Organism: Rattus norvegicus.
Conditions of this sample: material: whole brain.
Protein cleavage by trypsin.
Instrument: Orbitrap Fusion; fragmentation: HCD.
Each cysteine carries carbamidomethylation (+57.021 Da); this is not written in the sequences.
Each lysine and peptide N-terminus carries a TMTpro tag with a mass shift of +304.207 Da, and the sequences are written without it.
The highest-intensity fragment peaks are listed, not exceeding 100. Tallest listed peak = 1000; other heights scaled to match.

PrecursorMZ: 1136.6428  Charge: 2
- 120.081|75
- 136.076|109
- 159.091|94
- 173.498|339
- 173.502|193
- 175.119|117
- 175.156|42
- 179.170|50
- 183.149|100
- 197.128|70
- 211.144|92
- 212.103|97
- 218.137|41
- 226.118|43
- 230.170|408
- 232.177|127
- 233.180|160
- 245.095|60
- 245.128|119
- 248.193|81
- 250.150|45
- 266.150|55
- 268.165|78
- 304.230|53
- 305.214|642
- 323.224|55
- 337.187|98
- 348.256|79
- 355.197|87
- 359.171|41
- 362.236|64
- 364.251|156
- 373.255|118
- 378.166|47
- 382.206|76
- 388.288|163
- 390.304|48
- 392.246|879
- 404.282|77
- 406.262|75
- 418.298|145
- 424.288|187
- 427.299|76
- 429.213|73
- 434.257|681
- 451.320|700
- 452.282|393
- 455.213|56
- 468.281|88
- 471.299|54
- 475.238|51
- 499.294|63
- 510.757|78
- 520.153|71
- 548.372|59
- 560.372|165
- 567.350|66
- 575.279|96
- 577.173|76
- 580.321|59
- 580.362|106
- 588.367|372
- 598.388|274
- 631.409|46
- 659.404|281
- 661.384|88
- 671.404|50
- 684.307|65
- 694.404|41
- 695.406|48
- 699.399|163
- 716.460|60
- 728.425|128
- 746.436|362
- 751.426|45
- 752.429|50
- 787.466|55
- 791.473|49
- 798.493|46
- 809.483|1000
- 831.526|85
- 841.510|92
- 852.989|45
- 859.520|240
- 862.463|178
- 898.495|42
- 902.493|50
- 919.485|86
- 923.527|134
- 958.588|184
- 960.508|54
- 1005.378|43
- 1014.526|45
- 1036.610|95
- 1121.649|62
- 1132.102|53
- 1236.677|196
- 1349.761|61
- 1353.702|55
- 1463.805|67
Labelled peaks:
imm(F): 120.081
imm(Y): 136.076
int. PV: 197.128
int. NP: 212.103
int. PVA: 268.165
tag ion: 305.214
int. PVAS: 355.197
int. PNF: 359.171
a1: 364.251
int. VYD: 378.166
b1: 392.246
y1: 451.320
int. PVASI: 468.281
a3: 560.372
int. PVASIV: 567.350
b3: 588.367
y2: 598.388
a4: 631.409
b4: 659.404
y3-NH3: 695.406
b5-H2O: 728.425
b5: 746.436
y4-H2O: 791.473
y4: 809.483
a6: 831.526
b6-H2O: 841.510
b6: 859.520
y5: 923.527
b7: 958.588
y6: 1036.610
b8: 1121.649
b9: 1236.677
b10: 1349.761
b11: 1463.805
Best candidate: SPVASIVYDLNPNFK
P(correct): 99%
Explained intensity: 51% | Bond coverage: 12 of 14 | Order not fixed by the main ion series: P2-V3, P12-N13